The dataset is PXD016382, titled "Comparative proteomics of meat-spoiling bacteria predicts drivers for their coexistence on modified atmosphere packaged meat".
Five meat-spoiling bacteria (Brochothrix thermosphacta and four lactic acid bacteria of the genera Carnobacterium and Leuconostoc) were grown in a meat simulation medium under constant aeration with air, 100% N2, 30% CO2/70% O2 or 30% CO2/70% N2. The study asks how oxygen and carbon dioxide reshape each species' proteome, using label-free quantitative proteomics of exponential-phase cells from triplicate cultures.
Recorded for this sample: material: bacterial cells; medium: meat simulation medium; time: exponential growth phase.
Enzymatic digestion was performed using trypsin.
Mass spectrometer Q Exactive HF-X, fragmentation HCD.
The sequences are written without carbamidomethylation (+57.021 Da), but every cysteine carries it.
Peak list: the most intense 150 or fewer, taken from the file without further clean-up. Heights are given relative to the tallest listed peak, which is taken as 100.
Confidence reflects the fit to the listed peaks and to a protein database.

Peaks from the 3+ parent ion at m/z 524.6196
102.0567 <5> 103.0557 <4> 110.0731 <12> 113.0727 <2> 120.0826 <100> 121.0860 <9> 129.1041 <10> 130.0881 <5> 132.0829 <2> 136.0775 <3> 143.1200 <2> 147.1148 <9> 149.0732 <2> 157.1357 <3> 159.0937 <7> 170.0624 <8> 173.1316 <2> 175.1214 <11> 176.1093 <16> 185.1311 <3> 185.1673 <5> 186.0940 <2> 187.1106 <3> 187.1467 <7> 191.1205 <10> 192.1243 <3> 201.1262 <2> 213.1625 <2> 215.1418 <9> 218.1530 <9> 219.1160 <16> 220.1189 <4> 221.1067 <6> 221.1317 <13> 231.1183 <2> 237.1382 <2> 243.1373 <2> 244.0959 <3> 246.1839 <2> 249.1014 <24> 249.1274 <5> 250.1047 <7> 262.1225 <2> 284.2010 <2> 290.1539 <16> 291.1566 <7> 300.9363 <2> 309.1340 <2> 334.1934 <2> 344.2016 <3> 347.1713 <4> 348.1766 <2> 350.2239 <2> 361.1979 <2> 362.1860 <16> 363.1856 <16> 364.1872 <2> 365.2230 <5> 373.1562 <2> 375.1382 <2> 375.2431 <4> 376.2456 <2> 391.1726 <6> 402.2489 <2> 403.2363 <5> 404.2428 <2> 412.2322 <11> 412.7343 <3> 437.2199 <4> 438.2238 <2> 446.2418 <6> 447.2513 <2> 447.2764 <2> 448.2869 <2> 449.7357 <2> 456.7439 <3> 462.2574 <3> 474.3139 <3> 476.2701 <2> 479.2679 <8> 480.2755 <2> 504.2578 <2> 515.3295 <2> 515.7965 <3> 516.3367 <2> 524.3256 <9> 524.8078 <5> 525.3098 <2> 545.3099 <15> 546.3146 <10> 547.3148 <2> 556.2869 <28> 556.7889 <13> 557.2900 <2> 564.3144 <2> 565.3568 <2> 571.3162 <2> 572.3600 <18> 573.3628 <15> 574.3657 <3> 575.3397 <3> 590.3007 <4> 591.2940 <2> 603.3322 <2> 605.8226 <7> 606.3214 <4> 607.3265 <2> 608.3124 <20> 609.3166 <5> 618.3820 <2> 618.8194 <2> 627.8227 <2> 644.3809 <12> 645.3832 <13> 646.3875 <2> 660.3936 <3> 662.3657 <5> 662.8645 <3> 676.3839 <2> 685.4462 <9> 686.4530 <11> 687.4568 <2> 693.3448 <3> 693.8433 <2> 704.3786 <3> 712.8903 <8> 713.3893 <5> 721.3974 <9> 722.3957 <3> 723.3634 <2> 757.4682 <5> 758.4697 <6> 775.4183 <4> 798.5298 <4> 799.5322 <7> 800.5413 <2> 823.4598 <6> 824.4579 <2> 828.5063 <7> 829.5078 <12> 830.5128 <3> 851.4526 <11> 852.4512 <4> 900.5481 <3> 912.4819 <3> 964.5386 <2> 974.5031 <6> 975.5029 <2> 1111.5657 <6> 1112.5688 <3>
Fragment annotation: 102.0567: Imm-E, 110.0731: Imm-H, 120.0826: Imm-F, 121.0860: Imm-F M+1, 129.1041: y1-H2O, 130.0881: y1-NH3, 147.1148: y1, 201.1262: y2-NH3, 218.1530: y2, 221.1317: a2, 231.1183: b2-H2O, 249.1274: b2, 344.2016: b3-H2O, 350.2239: internal-LVH, 365.2230: y3, 479.2679: y4, 480.2755: y4 M+1, 556.2869: y10++, 556.7889: y10++ M+1, 557.2900: y10++ M+2, 590.3007: y5-H2O, 605.8226: y11++, 606.3214: y11++ M+1, 608.3124: y5, 609.3166: y5 M+1, 662.3657: y12++, 662.8645: y12++ M+1, 704.3786: y13-NH3++, 712.8903: y13++, 713.3893: y13++ M+1, 721.3974: y6, 722.3957: y6 M+1, 823.4598: a8, 824.4579: a8 M+1, 851.4526: b8, 852.4512: b8 M+1, 964.5386: b9, 974.5031: y9, 975.5029: y9 M+1, 1111.5657: y10, 1112.5688: y10 M+1
Top hit: FTLVHN(-nh3)GVIENFAK
Reliability: 0.70